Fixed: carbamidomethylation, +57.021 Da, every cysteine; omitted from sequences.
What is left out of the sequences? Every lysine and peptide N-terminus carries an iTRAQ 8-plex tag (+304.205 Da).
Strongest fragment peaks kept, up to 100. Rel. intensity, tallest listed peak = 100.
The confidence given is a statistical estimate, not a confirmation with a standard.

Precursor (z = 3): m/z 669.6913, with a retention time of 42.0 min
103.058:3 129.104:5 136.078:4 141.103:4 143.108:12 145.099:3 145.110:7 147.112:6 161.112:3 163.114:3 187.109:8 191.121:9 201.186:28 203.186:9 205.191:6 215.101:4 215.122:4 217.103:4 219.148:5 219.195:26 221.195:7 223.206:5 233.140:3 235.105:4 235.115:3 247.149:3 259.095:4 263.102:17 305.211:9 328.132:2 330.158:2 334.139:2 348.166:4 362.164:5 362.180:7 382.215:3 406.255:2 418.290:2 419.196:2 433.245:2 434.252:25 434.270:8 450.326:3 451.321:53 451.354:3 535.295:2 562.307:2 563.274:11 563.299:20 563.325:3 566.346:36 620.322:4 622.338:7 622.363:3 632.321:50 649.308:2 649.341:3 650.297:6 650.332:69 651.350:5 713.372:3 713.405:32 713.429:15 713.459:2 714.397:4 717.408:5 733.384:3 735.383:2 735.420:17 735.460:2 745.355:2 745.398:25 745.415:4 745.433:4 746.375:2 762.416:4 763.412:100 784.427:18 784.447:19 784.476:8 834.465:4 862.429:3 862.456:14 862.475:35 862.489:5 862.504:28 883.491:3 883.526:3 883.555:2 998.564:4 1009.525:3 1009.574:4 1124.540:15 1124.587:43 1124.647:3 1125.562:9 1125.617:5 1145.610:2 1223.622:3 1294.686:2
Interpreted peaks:
187.109: DV-CO internal
215.101: DV internal
263.102: FD internal
305.211: tag ion
334.139: AFD internal
406.255: a_1
434.252: b_1
451.321: y_1
535.295: a_2
563.299: b_2
566.346: y_2
622.338: a_3
632.321: b_3-H2O
650.332: b_3
713.405: y_3
714.397: y_10-NH3²⁺
735.420: a_4
745.398: b_4-H2O
763.412: b_4
784.447: y_4
862.489: b_5
883.526: y_5
998.564: y_6
1124.587: b_7
1145.610: y_7
1223.622: b_8
1294.686: b_9
Interpretation: EESLVFDVAFDK [99%]
Modifications: only the fixed ones; Elemental formula: C78[13C]14H143N19[15N]2O28; Theoretical neutral mass: 2006.0822 Da; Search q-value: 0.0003; Organism: Arachis hypogaea; Residues the ladder does not order: none

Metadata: Origin (species): Arachis hypogaea. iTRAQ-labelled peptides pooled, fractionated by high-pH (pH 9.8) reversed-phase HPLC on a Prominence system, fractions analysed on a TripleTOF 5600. Conditions of this sample: run type: fraction series; material: shell; extract: high-pH reversed-phase peptide fraction; itraq channels: mixed treatment conditions. Proteins were cut into peptides with trypsin. Instrument: TripleTOF 5600.